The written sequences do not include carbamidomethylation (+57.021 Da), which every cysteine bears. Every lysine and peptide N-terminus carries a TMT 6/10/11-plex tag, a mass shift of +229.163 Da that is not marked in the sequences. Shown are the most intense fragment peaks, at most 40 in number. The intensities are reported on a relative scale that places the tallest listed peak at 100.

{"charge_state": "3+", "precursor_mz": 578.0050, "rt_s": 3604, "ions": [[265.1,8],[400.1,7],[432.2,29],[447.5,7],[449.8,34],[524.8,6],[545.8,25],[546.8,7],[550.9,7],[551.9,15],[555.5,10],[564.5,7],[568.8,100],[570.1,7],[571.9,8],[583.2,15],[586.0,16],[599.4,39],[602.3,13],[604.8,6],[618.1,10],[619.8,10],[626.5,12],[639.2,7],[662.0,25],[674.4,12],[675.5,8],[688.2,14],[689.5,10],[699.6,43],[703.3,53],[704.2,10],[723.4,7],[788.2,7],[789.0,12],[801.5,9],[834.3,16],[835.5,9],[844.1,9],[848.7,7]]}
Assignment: RWYVPPEQAK 0.90
Mods: only the fixed ones; Calculated monoisotopic mass: 1730.9874 Da; Precursor mass error: +3.3 ppm; Matched intensity: 12%; Cleavages seen: 2 of 9; Source protein: Arf-GAP domain and FG repeat-containing protein 1 (AGFG1, P52594); Position in protein: 125-134; Measured neutral mass: 1730.993 Da; Order not shown by the fragments: R1-V4, P6-K10
Matched peaks: {"449.8": "y6++", "570.1": "b7-H2O++", "801.5": "y5", "834.3": "b4", "835.5": "b4 13C"}

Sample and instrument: Sampled organism(s): Homo sapiens. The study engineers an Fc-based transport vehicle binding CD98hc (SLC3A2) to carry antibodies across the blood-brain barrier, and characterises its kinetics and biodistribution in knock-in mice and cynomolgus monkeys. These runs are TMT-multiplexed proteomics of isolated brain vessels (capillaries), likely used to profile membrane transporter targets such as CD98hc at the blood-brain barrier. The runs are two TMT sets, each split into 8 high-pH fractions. Proteolysis: trypsin. Fragmentation was carried out by CID, with Orbitrap Fusion as the instrument. The fragment scans are low resolution (about ±0.5 m/z).